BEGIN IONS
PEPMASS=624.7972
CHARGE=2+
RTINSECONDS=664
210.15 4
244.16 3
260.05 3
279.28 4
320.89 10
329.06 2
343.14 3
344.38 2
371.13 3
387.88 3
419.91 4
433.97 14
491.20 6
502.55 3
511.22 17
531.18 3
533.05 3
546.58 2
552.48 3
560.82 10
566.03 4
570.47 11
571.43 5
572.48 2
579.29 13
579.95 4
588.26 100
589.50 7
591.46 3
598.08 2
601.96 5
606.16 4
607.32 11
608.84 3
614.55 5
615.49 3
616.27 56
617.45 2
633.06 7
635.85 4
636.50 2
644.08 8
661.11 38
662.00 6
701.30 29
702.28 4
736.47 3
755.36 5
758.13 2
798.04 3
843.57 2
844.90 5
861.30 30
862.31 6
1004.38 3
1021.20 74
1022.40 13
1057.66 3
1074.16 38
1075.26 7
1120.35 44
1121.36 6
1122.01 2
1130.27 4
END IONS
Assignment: KVC[Carbamidomethyl]C[Carbamidomethyl]LPSNDR
Confidence in the match: 0.99
Precursor mass error: +3.8 ppm | Share of listed intensity explained: 63% | Taxon: Trichococcus patagoniensis | Precursor neutral mass: 1247.580 Da
Marked peaks: 210.15 (b2-H2O), 371.13 (b3-NH3), 491.20 (y4), 511.22 (y8^2), 531.18 (b4-NH3), 560.82 (y9^2), 588.26 (y5), 644.08 (b5-NH3), 661.11 (b5), 662.00 (b5 M+1), 701.30 (y6), 702.28 (y6 M+1), 758.13 (b6), 861.30 (y7), 862.31 (y7 M+1), 1004.38 (y8-NH3), 1021.20 (y8), 1074.16 (b9), 1075.26 (b9 M+1), 1120.35 (y9), 1121.36 (y9 M+1)

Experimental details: The sample is from Trichococcus patagoniensis. The study examines cold adaptation in the psychrotolerant bacterium Trichococcus patagoniensis, which grows best at 30 °C but can grow below 0 °C and produces exopolysaccharide in the cold. Proteomes of cells grown at 0 °C and 30 °C were compared in quadruplicate cultures. Each sample was split into 4 gel slices, and the exopolysaccharide was characterised. Proteolysis: trypsin. Instrument: LTQ Orbitrap; fragmentation: CID. MS2 resolution: low (0.5 m/z tolerance).